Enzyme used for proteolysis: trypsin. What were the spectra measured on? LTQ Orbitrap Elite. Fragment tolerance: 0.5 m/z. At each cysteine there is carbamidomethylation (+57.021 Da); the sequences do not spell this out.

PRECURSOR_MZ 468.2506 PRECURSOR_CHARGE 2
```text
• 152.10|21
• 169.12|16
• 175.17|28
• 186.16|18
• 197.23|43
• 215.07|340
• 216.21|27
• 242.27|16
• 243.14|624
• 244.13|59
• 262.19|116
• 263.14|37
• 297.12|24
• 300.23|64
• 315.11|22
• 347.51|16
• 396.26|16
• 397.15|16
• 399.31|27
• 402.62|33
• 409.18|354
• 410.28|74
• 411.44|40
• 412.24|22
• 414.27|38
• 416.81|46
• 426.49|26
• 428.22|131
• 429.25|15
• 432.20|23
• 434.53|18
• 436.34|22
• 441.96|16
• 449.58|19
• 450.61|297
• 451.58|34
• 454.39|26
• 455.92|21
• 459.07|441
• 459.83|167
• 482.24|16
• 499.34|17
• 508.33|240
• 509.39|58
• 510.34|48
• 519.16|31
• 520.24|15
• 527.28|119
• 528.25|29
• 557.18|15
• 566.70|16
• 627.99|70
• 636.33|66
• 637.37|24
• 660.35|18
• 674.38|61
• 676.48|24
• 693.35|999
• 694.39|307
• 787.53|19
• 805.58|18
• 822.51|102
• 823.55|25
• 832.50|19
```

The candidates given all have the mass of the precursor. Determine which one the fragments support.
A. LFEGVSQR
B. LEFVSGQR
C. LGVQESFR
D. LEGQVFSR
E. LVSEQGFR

Answer D: LEGQVFSR. The counts of b and y ions that match are 3 for A, 6 for B, 5 for C, 14 for D and 7 for E.

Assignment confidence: firm, 99%
Peak annotations:
693.35	y6
243.14	b2
459.07	precursor-H2O²⁺
409.18	y3
215.07	a2
694.39	y6 isotope
508.33	y4
428.22	b4
527.28	b5
262.19	y2
822.51	y7
636.33	y5
300.23	b3
674.38	b6
528.25	b5 isotope
175.17	y1
823.55	y7 isotope
637.37	y5 isotope
429.25	b4 isotope